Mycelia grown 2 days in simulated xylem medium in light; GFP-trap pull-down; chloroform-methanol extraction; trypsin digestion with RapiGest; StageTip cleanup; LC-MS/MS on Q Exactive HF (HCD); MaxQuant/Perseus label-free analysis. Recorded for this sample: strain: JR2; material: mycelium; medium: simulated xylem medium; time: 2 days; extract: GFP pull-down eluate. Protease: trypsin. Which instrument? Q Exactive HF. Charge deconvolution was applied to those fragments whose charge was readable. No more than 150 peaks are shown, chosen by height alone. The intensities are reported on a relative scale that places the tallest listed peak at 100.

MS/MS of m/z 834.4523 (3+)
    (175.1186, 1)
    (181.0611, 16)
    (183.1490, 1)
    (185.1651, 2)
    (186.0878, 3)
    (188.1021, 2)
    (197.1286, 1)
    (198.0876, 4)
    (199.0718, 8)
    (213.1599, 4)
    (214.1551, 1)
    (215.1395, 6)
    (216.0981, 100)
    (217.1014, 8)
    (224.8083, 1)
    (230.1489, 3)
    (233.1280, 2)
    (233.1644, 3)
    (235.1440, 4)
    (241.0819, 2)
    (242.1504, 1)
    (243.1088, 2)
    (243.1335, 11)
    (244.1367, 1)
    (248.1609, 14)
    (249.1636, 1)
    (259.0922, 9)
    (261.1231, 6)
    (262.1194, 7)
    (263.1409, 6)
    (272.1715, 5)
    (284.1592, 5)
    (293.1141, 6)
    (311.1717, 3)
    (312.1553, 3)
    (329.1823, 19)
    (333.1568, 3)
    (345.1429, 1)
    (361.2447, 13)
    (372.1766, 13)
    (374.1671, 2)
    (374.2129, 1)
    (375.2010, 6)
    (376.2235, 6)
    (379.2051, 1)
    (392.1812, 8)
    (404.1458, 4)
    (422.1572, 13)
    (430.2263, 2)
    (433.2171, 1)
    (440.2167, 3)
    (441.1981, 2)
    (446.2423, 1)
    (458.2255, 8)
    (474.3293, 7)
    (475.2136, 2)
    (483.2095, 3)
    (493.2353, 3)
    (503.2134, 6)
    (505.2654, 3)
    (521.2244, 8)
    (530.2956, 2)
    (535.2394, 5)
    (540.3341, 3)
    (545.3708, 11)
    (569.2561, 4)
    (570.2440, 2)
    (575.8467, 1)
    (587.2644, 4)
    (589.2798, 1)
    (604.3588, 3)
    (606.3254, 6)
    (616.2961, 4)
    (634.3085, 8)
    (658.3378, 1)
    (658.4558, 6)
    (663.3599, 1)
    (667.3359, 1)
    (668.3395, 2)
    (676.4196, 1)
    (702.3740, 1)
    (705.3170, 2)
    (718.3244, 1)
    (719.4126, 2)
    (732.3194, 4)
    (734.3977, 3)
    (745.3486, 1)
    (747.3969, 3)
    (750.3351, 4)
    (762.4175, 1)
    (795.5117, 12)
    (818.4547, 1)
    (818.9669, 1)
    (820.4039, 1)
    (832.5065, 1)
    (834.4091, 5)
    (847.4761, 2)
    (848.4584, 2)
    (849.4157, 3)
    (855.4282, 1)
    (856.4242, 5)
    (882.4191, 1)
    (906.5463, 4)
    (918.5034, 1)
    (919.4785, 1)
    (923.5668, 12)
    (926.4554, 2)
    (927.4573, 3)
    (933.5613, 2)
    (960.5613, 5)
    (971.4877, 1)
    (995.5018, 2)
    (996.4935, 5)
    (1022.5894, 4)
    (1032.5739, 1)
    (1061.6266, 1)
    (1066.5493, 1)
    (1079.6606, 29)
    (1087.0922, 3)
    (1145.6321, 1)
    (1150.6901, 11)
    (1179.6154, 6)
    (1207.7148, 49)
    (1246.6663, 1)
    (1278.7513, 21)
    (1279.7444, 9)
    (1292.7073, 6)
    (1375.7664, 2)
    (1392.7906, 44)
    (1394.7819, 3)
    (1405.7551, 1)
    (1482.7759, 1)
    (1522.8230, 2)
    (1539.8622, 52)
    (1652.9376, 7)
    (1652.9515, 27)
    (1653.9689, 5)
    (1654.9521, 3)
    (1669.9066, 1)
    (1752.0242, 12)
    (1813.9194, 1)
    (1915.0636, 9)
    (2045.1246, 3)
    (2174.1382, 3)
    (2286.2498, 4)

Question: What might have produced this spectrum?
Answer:
1. SQIEEYVLFNAGAGVQHIALLTK: confident

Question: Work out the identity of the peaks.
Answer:
mz,ion
248.16,y2 +TK
361.24,y3 +L
474.33,y4 +L
545.37,y5 +A
658.46,y6 +I
795.51,y7 +H
923.57,y8 +Q
1079.66,y10 +GV
540.33,y10²⁺
1150.69,y11 +A
575.85,y11²⁺
1207.71,y12 +G
604.36,y12²⁺
1278.75,y13 +A
1392.79,y14 +N
1539.86,y15 +F
1652.95,y16 +L
1752.02,y17 +V
1915.06,y18 +Y
1087.09,y20²⁺ +EE
2286.25,y21 +I
216.10,b2 +SQ
329.18,b3 +I
458.23,b4 +E
587.26,b5 +E
750.34,b6 +Y
230.15,y2-H2O
906.55,y8-NH3
1375.77,y14-NH3
1522.82,y15-NH3
818.45,y16-NH3²⁺
198.09,b2-H2O
199.07,b2-NH3
311.17,b3-H2O
312.16,b3-NH3
440.22,b4-H2O
441.20,b4-NH3
569.26,b5-H2O
570.24,b5-NH3
732.32,b6-H2O
188.10,a2
185.17,internal VL-CO
186.09,internal NA
197.13,internal LT-H2O
213.16,internal VL
214.16,internal QI-CO
215.14,internal LT
235.14,internal YV-CO
241.08,internal EE-H2O
242.15,internal QI
243.11,internal NAG
243.13,internal IE
259.09,internal EE
262.12,internal FN
263.14,internal YV
293.11,internal EY
333.16,internal FNA
372.18,internal IEE
375.20,internal LFN
376.22,internal YVL
392.18,internal EYV
404.15,internal EEY-H2O
422.16,internal EEY
446.24,internal LFNA
505.27,internal EYVL
521.22,internal EEYV
535.24,internal IEEY
217.10,b2 isotope
244.14,internal IE isotope
249.16,y2 isotope
1279.74,y13 isotope
1653.97,y16 isotope

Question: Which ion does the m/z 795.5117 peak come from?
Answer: m/z 795.5117 corresponds to y7, i.e. the last 7 residues (HIALLTK), charge 1+.